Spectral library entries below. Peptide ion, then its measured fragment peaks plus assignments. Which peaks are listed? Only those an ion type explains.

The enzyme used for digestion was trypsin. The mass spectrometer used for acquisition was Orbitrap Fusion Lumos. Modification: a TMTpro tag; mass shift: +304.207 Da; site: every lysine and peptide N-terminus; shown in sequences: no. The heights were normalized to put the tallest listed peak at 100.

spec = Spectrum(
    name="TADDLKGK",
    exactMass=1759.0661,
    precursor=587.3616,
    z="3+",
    peak_list=[(305.215,42,"intact tag"),(406.264,21,"b1"),(451.320,34,"y1"),(470.828,9,"y3^2+"),(477.299,12,"b2"),(508.341,99,"y2"),(527.368,63,"y4^2+"),(581.362,20,"precursor-H2O^3+"),(584.880,43,"y5^2+"),(592.327,58,"b3"),(626.873,23,"b6^2+"),(642.396,13,"y6^2+"),(677.913,26,"y7^2+"),(707.354,100,"b4"),(820.437,23,"b5")]
)
Confidence: near certain, 99%

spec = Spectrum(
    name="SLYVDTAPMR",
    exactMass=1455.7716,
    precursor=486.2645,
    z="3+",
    peak_list=[(136.075,55,"immonium Y"),(175.118,13,"y1"),(201.105,3,"PM-CO internal"),(202.109,5,"y3^2+"),(215.102,6,"VD internal"),(229.100,5,"PM internal"),(289.133,6,"y2-NH3"),(305.214,7,"intact tag"),(306.158,6,"y2"),(336.659,4,"y6-H2O^2+"),(345.664,4,"y6^2+"),(386.184,37,"y3-NH3"),(392.246,51,"b1"),(403.211,52,"y3"),(457.221,4,"y4-NH3"),(474.247,22,"y4"),(477.334,18,"a2"),(505.330,100,"b2"),(575.295,59,"y5"),(640.398,31,"a3"),(668.392,97,"b3"),(672.310,17,"y6-H2O"),(690.321,64,"y6"),(767.453,4,"b4"),(771.385,5,"y7-H2O"),(789.388,15,"y7"),(882.491,7,"b5")]
)
Confidence: near certain, 99%